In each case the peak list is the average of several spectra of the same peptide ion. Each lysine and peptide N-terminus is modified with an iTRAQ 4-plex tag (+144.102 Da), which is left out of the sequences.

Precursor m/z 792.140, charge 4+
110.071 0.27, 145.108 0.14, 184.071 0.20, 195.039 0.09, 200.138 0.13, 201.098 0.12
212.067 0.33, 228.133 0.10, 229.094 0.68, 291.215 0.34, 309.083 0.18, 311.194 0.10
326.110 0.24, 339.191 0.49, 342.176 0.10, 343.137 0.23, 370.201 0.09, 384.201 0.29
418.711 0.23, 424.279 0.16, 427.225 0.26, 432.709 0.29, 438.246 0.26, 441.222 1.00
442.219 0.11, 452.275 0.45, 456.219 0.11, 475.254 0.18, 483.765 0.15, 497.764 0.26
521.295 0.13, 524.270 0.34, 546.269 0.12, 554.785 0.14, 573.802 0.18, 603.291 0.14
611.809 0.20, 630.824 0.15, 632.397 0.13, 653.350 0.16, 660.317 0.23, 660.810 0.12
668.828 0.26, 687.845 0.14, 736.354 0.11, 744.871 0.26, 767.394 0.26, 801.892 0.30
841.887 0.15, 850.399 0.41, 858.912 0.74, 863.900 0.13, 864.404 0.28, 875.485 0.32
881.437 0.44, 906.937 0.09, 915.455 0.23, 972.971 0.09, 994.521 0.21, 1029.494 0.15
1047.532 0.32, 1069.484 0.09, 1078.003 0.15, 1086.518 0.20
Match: GHISNNNINNNINNNNNVGDNEANRK
Reliability: 99%
Intensity explained: 83%
Cleavages seen: 19 of 25
Residues whose order the peaks leave open: G1-H2, S4-N5, G19-D20, N21-E22, A23-R25
Annotation: 291.215: y1 +K | 632.397: y4 +ANR | 875.485: y6 +NE | 438.246: y6^2 | 1047.532: y8 +GD | 524.270: y8^2 | 573.802: y9^2 +V | 630.824: y10^2 +N | 687.845: y11^2 +N | 744.871: y12^2 +N | 801.892: y13^2 +N | 858.912: y14^2 +N | 915.455: y15^2 +I | 1029.494: y17^2 +NN | 1086.518: y18^2 +N | 339.191: b2 +GH | 452.275: b3 +I | 653.350: b5 +SN | 767.394: b6 +N | 384.201: b6^2 | 881.437: b7 +N | 441.222: b7^2 | 994.521: b8 +I | 497.764: b8^2 | 554.785: b9^2 +N | 611.809: b10^2 +N | 668.828: b11^2 +N | 736.354: y12-NH3^2 | 850.399: y14-NH3^2 | 906.937: y15-NH3^2 | 1078.003: y18-NH3^2 | 521.295: b4-H2O | 864.404: b7-NH3 | 432.709: b7-NH3^2 | 546.269: b9-NH3^2 | 603.291: b10-NH3^2 | 660.317: b11-NH3^2 | 311.194: a2 | 424.279: a3 | 200.138: int. NI-CO | 201.098: int. NN-CO | 228.133: int. NI | 229.094: int. NN | 342.176: int. NNI | 343.137: int. NNN | 456.219: int. NNNI | 110.071: immonium H | 145.108: tag ion | 660.810: b11-NH3^2 iso1

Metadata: Sample: Plasmodium falciparum. Tandem mass spectra were obtained by HCD.